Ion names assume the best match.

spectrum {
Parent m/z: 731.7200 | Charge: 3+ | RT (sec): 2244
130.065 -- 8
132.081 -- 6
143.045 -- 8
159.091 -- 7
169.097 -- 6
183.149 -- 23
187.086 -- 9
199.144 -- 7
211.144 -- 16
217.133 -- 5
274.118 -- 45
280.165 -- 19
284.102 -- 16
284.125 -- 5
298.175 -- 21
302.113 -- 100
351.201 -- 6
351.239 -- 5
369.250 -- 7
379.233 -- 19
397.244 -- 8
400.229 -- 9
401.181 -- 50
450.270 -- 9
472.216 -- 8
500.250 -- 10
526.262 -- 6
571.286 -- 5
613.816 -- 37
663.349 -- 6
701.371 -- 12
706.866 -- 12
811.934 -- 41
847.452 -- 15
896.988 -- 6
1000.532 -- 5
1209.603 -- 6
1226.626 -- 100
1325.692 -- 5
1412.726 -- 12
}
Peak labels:
y3: 400.229
y6: 701.371
y9: 1000.532
y11: 1226.626
y11^2+: 613.816
y12: 1325.692
y12^2+: 663.349
y13: 1412.726
y13^2+: 706.866
y15^2+: 811.934
y16^2+: 847.452
y17^2+: 896.988
b2: 302.113
b3: 401.181
b4: 500.250
b5: 571.286
y11-NH3: 1209.603
b2-H2O: 284.102
a2: 274.118
internal AP: 169.097
internal PI-CO: 183.149
internal VV: 199.144
internal PI: 211.144
internal PIS-H2O: 280.165
internal PIS: 298.175
internal PISV: 397.244
internal PENGK: 526.262
imm(W): 159.091
Best match: DWVVAPISVPENGKGPFPQR - 99%
Modified residues: none; Elemental formula: C101H153N27O28; Theoretical neutral mass: 2192.1378 Da; Precursor error: +0.2 ppm; Protein: Cadherin-3 (CDH3, P22223); Position in protein: 108-127; Organism: Homo sapiens

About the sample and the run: In terms of species, the sample is from Homo sapiens. Peptides were fragmented with HCD.